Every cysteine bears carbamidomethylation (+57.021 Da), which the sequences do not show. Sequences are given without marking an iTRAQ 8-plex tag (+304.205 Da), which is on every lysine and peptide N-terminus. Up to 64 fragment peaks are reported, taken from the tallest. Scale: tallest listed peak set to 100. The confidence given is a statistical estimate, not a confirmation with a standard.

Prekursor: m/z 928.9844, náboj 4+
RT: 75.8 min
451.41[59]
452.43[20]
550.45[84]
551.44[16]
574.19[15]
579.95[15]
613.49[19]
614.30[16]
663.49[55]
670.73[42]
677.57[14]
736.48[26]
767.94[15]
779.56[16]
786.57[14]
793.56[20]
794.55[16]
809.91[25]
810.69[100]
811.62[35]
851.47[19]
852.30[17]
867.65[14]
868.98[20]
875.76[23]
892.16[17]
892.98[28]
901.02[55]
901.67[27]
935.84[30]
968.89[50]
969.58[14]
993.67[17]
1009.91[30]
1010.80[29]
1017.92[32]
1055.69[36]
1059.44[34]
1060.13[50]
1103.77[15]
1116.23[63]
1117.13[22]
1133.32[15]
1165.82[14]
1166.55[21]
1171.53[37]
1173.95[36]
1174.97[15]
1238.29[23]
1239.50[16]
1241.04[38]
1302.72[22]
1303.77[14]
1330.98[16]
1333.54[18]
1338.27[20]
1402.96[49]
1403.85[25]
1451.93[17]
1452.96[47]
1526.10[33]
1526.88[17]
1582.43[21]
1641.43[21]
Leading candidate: VM[+15.9949]AHSSPQSILDDVAM[+15.9949]VLDEEAEVFIVK - 99%
Modified residues: oxidation on M2 and oxidation on M16
Chemical formula: C149[13C]14H266N38[15N]2O53S2
Precursor mass error: -3.1 ppm
Share of listed intensity explained: 45%
Backbone bonds with an ion: 16 of 27
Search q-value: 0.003
Peaks accounted for:
810.69,y4
550.45,y2
1116.23,b18++
451.41,y1
663.49,y3
901.02,b14++
1402.96,b23++
1173.95,b19++
811.62,y4 isotope
1059.44,b17++
1526.10,b25++
1009.91,b16++
736.48,b11++
1238.29,b20++
1302.72,b21++
1338.27,b22++
452.43,y1 isotope
793.56,y4-NH3
851.47,b13++
892.16,b14-H2O++
579.95,b8++

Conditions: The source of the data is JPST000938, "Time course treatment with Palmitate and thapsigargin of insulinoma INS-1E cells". The biological source of the sample is Rattus rattus. Experimental condition: material: INS-1E insulinoma cells; strain: INS-1E. Proteins were subjected to digestion with trypsin. Note that the data were acquired on LTQ Orbitrap Velos with CID fragmentation. Fragment tolerance: 0.5 m/z.